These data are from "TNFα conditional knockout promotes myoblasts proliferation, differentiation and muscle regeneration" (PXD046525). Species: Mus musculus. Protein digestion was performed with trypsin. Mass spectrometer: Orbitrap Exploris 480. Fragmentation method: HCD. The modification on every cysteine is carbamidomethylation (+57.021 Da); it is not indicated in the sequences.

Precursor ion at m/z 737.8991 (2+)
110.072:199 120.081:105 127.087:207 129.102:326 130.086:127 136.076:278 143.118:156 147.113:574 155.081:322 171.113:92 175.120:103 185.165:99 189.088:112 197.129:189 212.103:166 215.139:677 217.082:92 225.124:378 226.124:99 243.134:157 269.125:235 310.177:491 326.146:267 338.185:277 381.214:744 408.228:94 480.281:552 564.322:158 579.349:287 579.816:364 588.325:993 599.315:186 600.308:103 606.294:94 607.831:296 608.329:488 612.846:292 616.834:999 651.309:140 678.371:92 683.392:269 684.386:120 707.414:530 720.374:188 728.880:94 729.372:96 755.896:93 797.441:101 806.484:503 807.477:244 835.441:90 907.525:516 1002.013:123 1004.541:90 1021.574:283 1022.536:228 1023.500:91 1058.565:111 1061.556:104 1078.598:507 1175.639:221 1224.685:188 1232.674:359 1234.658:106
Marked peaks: y1 +K at 147.113; y2 +Y at 310.177; y3 +A at 381.214; y4 +V at 480.281; y5 +V at 579.349; y6 +Q at 707.414; y7 +V at 806.484; y8 +T at 907.525; y9 +N at 1021.574; y10 +G at 1078.598; y11 +P at 1175.639; y11++ at 588.325; y12 +G at 1232.674; y12++ at 616.834; b2 +EL at 243.134; y1-H2O at 129.102; y1-NH3 at 130.086; y9-NH3 at 1004.541; y10-NH3 at 1061.556; y11-NH3++ at 579.816; y12-H2O++ at 607.831; y12-NH3++ at 608.329; b2-H2O at 225.124; b7-H2O at 651.309; a2 at 215.139; int GP-CO at 127.087; int LG-CO at 143.118; int GP at 155.081; int LG at 171.113; int GPG at 212.103; int PGN at 269.125; int GPGN at 326.146; imm. Y at 136.076
Putative peptide: ELGPGNTVQVVAYK
Reliability: very high, 99%
Modifications: none
Monoisotopic mass: 1473.7827 Da
Matched intensity: 74%
Bonds covered: 12 of 13
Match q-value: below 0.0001
Protein: Major facilitator superfamily domain-containing protein 3 (Mfsd3, Q5U419)
Observed mass: 1473.784 Da
Residues whose order the peaks leave open: E1-L2